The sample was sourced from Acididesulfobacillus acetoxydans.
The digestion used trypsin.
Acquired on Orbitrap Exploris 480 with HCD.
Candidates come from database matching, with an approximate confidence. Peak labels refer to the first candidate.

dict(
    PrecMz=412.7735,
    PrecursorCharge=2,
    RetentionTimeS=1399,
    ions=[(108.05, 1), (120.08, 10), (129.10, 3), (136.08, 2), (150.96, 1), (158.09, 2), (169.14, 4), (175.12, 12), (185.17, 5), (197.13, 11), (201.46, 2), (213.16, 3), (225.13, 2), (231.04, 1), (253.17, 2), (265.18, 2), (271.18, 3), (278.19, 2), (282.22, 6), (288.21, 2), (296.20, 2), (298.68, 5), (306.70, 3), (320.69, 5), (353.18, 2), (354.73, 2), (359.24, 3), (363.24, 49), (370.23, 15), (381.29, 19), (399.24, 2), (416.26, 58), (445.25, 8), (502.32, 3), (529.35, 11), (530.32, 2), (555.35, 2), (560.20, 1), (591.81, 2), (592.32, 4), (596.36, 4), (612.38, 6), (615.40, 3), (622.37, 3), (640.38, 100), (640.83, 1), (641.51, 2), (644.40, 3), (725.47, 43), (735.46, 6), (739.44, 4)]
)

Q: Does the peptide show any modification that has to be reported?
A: Yes, this peptide has dehydration on T3.

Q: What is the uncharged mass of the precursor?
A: Applying (m/z − 1.00728) × 2 yields 823.532 Da.

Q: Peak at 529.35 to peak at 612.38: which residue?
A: The residue mass of threonine (T) with dehydration is 83.04, which matches the gap of 83.03.

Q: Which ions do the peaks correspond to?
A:
  175.12 y1 +R
  288.21 y2 +L
  359.24 y3 +A
  416.26 y4 +G
  529.35 y5 +L
  265.18 y5^2
  612.38 y6 +T(-h2o)
  306.70 y6^2
  725.47 y7 +I
  363.24 y7^2
  213.16 b2 +VI
  296.20 b3 +T(-h2o)
  158.09 y1-NH3
  271.18 y2-NH3
  399.24 y4-NH3
  354.73 y7-NH3^2
  278.19 b3-H2O
  185.17 a2
  169.14 int IT(-h2o)-CO
  197.13 int IT(-h2o)

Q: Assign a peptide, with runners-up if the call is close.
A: VIT(-h2o)LGALR [0.90]

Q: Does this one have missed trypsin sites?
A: None present.